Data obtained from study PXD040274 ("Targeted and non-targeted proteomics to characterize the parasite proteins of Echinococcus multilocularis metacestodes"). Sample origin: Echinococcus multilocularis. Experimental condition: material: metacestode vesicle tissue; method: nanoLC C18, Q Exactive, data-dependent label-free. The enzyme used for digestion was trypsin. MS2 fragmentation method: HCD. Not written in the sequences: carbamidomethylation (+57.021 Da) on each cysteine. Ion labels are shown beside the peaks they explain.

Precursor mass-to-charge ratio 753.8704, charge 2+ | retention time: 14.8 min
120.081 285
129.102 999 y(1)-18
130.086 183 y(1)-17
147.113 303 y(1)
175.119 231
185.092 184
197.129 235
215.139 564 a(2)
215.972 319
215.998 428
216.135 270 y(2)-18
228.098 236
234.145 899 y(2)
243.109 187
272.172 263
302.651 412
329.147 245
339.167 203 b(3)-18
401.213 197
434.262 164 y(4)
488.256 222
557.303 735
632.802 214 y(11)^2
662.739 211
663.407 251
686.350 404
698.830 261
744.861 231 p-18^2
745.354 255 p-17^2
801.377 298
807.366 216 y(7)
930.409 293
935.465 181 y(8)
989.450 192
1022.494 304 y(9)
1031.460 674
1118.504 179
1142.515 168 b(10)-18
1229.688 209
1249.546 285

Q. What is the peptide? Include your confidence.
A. EINQSKEDESISK
Estimated confidence: confident

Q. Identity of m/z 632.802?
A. Peak m/z 632.802 -> y(11)^2: the last 11 residues (NQSKEDESISK), charge 2+.

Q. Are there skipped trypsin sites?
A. The peptide has 1, after K6.

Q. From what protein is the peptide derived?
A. Nascent polypeptide associated complex subunit (EmuJ_001007300, A0A068YCS1), residues 140 to 152.

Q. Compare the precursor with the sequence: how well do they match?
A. Theoretical m/z 753.8677; mass error +3.5 ppm.